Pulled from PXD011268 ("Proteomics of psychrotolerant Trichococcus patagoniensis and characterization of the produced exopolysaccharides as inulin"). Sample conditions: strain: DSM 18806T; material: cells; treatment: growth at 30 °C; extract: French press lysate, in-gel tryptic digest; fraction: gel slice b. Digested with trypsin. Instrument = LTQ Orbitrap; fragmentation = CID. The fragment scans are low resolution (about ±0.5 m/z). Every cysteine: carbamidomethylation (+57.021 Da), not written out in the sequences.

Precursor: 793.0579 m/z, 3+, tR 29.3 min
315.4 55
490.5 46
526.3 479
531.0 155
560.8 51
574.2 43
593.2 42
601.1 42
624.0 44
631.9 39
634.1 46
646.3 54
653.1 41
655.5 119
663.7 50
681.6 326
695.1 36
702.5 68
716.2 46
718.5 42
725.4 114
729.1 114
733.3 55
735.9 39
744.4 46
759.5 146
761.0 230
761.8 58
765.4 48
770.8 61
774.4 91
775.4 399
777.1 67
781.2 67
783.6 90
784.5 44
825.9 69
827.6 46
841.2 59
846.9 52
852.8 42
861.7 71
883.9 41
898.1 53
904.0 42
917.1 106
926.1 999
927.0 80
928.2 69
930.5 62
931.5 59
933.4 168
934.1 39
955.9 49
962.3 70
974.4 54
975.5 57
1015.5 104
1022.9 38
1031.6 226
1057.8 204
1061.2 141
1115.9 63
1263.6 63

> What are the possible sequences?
{"RYELTEVAVSDVSSDAEPNPAK": "99%"}

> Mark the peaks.
526.3 -> y(5), 531.0 -> b(9)++, 646.3 -> b(5)-NH3, 655.5 -> y(6), 681.6 -> b(12)++, 725.4 -> b(13)++, 774.4 -> b(6)-H2O, 841.2 -> y(8), 926.1 -> b(17)++, 962.3 -> b(8), 1015.5 -> y(10), 1031.6 -> b(19)++, 1061.2 -> b(9), 1115.9 -> b(21)++, 1263.6 -> b(11)

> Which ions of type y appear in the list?
y5, y6, y8 and y10.